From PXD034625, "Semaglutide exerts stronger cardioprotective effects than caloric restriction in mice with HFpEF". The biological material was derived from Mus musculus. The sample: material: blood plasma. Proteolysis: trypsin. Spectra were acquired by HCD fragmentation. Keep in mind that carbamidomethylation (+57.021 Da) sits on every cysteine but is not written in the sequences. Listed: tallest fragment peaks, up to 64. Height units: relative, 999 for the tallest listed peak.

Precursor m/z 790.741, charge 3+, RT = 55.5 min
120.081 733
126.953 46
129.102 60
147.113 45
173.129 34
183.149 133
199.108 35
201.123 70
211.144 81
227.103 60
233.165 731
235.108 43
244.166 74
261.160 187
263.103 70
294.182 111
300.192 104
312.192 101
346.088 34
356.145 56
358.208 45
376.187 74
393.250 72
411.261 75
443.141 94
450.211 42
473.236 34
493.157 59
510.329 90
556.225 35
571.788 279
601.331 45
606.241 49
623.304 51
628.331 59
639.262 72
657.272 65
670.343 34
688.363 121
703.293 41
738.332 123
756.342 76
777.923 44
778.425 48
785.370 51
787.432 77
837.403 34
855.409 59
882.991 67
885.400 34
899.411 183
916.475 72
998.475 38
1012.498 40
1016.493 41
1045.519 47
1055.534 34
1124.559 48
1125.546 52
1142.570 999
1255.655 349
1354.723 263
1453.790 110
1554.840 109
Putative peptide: LFDS[Formyl]DPITVVLPEEVSKDNPK - 90%
Mods: formylation on S4; Molecular formula: C106H168N24O37; Monoisotopic mass: 2369.2002 Da; Matched intensity: 89%; Bond coverage: 18 of 20; Protein: Clusterin (Clu, Q06890); Protein positions: 408-428; Species: Mus musculus; Neutral mass: 2369.201 Da
Peak annotations: 147.113 is y1; 244.166 is y2; 358.208 is y3; 473.236 is y4; 601.331 is y5; 688.363 is y6; 787.432 is y7; 916.475 is y8; 1045.519 is y9; 1142.570 is y10; 571.788 is y10++; 1255.655 is y11; 628.331 is y11++; 1354.723 is y12; 1453.790 is y13; 1554.840 is y14; 777.923 is y14++; 882.991 is y16++; 1055.534 is y19++; 261.160 is b2; 376.187 is b3; 606.241 is b5; 703.293 is b6; 1016.493 is b9; 129.102 is y1-H2O; 1124.559 is y10-H2O; 1125.546 is y10-NH3; 899.411 is b8-H2O; 998.475 is b9-H2O; 233.165 is a2; 173.129 is TV-CO internal; 183.149 is PI-CO internal; 199.108 is PE-CO internal; 201.123 is TV internal; 211.144 is PI internal; 227.103 is PE internal; 235.108 is FD-CO internal; 263.103 is FD internal; 294.182 is PIT-H2O internal; 300.192 is TVV internal; 312.192 is PIT internal; 346.088 is DS[Formyl]D internal; 356.145 is PEE internal; 411.261 is PITV internal; 443.141 is DS[Formyl]DP internal; 493.157 is FDS[Formyl]D internal; 510.329 is PITVV internal; 670.343 is PEEVSK internal; 120.081 is imm(F); 778.425 is y14++ 13C